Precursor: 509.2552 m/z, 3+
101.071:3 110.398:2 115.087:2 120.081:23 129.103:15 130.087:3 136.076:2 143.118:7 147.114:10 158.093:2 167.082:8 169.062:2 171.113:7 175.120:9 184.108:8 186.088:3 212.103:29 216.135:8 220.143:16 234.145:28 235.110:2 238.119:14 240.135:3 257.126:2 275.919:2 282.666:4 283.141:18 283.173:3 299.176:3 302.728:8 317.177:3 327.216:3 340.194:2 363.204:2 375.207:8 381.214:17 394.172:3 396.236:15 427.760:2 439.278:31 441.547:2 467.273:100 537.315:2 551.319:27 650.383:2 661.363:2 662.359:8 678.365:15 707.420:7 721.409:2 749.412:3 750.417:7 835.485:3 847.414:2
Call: RVAS[Phospho]APNAQGLFSK
Estimated confidence: 99%
Formula: C63H105N20O22P
Explained intensity: 74%
Bonds covered: 7 of 13
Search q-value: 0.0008
Protein: Serine/threonine-protein kinase nrc-2 (nrc-2, O42626)
Position in protein: 144-157
Organism: Neurospora crassa
Precursor neutral mass: 1524.744 Da
Residues the ladder does not order: R1-A3, S4-N7, G10-L11
Annotation: 101.071 immonium Q; 120.081 b2-NH3 2+; 129.103 y1-H2O; 130.087 y1-NH3; 143.118 internal VA-CO; 147.114 y1; 158.093 internal NA-CO; 171.113 internal VA; 184.108 internal PN-CO; 186.088 internal NA; 212.103 internal PN; 216.135 y2-H2O; 234.145 y2; 235.110 internal FS; 257.126 internal AQG; 282.666 b6-H3PO4 2+; 283.141 internal APN; 327.216 b3; 340.194 y6 2+; 363.204 y3-H2O; 375.207 b8-H3PO4 2+; 381.214 y3; 396.236 b4-H3PO4; 467.273 b5-H3PO4; 551.319 y5; 661.363 y6-H2O; 662.359 y6-NH3; 678.365 b7-H3PO4; 749.412 b8-H3PO4; 750.417 y7

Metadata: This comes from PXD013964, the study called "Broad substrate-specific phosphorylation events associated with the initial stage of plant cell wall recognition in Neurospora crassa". Organism: Neurospora crassa. Conditions of this sample: strain: FGSC 2489; genotype: wild type; medium: Vogel's salts, pre-grown on 2% sucrose; treatment: D-galacturonic acid + L-rhamnose; dose: 1 mM each; time: 2 minute; extract: IMAC phosphopeptide enrichment. Protease used: trypsin. Data were collected on Q Exactive.